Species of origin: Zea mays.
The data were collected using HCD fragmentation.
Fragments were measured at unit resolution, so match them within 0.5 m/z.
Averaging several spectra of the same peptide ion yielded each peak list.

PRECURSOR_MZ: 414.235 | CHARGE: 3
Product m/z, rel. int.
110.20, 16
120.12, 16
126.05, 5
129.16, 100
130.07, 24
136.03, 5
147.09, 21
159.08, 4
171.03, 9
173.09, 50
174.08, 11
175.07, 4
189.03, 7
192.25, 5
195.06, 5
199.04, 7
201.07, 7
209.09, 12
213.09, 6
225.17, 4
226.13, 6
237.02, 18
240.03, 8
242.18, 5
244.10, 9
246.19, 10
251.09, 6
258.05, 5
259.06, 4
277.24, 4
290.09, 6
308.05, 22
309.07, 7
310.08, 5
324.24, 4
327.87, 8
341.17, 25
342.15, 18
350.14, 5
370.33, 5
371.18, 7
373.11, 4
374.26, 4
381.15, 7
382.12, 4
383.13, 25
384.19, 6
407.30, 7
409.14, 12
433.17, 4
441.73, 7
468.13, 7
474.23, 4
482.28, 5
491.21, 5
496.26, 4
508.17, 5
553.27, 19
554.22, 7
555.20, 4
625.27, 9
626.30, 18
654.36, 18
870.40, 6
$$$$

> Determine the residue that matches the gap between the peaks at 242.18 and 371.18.
Measured gap 129.00 versus residue mass 129.04: a match to glutamate (E).

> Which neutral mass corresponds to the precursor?
1239.683 Da, obtained as 3 × (m/z − 1.00728).

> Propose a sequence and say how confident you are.
LKESETGLHVK
Posterior probability: 0.99
Not ruled out: -

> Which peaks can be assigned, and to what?
- 110.20: immonium H
- 129.16: y1-H2O
- 147.09: y1
- 225.17: b2-NH3
- 242.18: b2
- 246.19: y2
- 277.24: y5^2
- 327.87: y6^2
- 371.18: b3
- 383.13: y3
- 384.19: y3 iso1
- 496.26: y4
- 553.27: y5
- 554.22: y5 iso1
- 654.36: y6
- 870.40: y8

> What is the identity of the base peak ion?
m/z 129.16 is due to y1-H2O, that is, the last residue (K), charge 1+ after loss of water.

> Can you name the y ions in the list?
y1, y2, y3, y4, y5, y6 and y8.

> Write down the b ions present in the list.
b2 and b3.